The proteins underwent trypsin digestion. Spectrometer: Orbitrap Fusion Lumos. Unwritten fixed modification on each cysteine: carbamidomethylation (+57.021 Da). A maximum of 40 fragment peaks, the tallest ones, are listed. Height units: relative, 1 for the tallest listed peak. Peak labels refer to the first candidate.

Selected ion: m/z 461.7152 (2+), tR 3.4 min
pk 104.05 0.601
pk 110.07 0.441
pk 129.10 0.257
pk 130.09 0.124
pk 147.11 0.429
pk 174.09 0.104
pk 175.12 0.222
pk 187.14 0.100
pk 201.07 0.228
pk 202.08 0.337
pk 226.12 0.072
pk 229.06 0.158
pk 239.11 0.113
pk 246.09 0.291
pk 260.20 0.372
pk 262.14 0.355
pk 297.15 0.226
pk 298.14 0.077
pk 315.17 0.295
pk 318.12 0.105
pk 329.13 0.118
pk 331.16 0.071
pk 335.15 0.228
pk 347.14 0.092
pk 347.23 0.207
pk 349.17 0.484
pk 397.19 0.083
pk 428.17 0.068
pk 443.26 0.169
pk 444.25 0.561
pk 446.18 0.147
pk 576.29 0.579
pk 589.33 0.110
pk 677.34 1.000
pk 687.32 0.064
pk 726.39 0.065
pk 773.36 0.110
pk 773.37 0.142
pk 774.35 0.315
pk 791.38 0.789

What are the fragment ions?
175.12: y1 +R
335.15: y2 +C
576.29: y4 +IQ
677.34: y5 +T
791.38: y6 +N
246.09: b2 +MN
347.14: b3 +T
318.12: y2-NH3
446.18: y3-NH3
773.37: y6-H2O
774.35: y6-NH3
229.06: b2-NH3
329.13: b3-H2O
104.05: immonium M

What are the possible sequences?
MNTIQCR
Match confidence: 0.99